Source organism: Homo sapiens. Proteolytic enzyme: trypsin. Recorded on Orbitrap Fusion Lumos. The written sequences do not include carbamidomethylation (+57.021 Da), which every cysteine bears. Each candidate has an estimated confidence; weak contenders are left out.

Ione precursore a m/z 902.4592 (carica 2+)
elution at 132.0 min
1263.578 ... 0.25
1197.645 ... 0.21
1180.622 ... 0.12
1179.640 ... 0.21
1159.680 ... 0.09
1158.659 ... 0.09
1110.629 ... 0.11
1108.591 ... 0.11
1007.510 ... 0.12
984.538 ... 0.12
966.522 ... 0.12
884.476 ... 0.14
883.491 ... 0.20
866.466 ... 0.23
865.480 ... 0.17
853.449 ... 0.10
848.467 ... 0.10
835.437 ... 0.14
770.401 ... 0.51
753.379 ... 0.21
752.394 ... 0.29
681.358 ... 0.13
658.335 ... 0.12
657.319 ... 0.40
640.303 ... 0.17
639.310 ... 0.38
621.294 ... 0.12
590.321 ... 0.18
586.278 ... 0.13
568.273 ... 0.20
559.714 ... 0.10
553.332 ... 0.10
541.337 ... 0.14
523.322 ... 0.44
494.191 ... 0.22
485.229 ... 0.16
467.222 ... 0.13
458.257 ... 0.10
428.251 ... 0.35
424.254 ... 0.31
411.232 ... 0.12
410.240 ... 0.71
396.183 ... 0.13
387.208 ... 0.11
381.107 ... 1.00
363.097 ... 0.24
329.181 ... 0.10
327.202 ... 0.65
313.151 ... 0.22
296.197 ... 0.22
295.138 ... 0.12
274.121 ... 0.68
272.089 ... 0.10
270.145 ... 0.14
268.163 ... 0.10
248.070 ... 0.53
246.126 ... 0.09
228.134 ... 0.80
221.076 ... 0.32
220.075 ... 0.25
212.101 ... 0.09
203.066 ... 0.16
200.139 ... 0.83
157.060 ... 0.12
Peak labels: 221.076 is y2+ +SD, 381.107 is y3+ +C, 494.191 is y4+ +L, 1263.578 is y12+, 228.134 is b2+ +NL, 327.202 is b3+ +V, 428.251 is b4+ +T, 541.337 is b5+ +L, 1197.645 is b12+, 203.066 is y2-H2O+, 363.097 is y3-H2O+, 410.240 is b4-H2O+, 523.322 is b5-H2O+, 1108.591 is b11-H2O+, 1179.640 is b12-H2O+, 1180.622 is b12-NH3+, 200.139 is a2+, 212.101 is int PN, 220.075 is int CS-CO, 246.126 is int LC-CO, 248.070 is int CS, 274.121 is int LC, 295.138 is int PNT-H2O, 313.151 is int PNT, 387.208 is int ILC, 586.278 is int PNTTAT
Sequence: NLVTLPNTTATAILCSD
How sure: 99%
Molecular formula: C76H130N20O28S
Monoisotopic mass: 1802.9084 Da
Share of listed intensity explained: 58%
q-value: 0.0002
Precursor neutral mass: 1802.904 Da
Order not shown by the fragments: N1-L2, P6-A12, S16-D17